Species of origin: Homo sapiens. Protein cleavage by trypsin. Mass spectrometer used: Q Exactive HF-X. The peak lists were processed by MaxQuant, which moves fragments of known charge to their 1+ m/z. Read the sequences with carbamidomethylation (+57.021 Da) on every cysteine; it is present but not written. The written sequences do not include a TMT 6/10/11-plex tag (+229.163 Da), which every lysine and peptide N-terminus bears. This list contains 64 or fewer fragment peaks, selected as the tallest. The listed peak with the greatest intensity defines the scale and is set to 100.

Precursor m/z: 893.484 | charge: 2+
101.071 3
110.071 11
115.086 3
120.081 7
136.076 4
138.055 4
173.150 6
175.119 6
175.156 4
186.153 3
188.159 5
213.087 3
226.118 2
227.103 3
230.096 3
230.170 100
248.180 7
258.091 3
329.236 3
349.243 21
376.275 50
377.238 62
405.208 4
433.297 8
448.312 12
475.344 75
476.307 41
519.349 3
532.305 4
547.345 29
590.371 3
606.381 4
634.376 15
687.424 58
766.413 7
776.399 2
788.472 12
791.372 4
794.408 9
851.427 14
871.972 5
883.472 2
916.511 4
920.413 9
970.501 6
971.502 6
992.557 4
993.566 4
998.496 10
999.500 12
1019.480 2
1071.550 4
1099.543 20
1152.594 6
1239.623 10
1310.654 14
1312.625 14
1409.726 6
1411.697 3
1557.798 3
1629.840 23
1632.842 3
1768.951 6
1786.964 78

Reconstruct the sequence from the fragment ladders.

Precursor at m/z 893.484 and 2+, hence neutral mass 1784.953 Da.

Series: y; read from: C-terminus; start: water plus a proton (19.018):
y1 376.275: +357.257 = K(+229.16)
y2 475.344: +99.069 = V
y3 590.371: +115.027 = D
y4 687.424: +97.053 = P
y5 788.472: +101.048 = T
y7 992.557: +204.085 = a gap that may be F + G (this step gives no order)
y8 1152.594: +160.037 = C(+57.02)
y9 1239.623: +87.029 = S
y10 1310.654: +71.031 = A
y11 1409.726: +99.072 = V
Last y ion to MH+: 376.23 = F with the terminal +229.16

b series | from N-terminus | start H+ (1.007):
b1 377.238: +376.231 = F with the terminal +229.16
b2 476.307: +99.069 = V
b3 547.345: +71.038 = A
b4 634.376: +87.031 = S
b5 794.408: +160.032 = C(+57.02)
b6 851.427: +57.019 = G
b7 998.496: +147.069 = F
b8 1099.543: +101.047 = T

For the matched peptide, FVASCGFTPDVK, the calculated mass is 1784.954 Da.

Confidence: almost certain
Interpreted peaks: 120.08 (imm(F)), 213.09 (internal PD), 230.17 (whole tag), 349.24 (a1), 376.28 (y1), 377.24 (b1), 448.31 (a2), 475.34 (y2), 476.31 (b2), 519.35 (a3), 547.35 (b3), 590.37 (y3), 606.38 (a4), 634.38 (b4), 687.42 (y4), 766.41 (a5), 776.40 (b5-H2O), 788.47 (y5), 794.41 (b5), 851.43 (b6), 970.50 (a7), 971.50 (a7 isotope), 992.56 (y7), 993.57 (y7 isotope), 998.50 (b7), 999.50 (b7 isotope), 1071.55 (a8), 1099.54 (b8), 1152.59 (y8), 1239.62 (y9), 1310.65 (y10), 1409.73 (y11)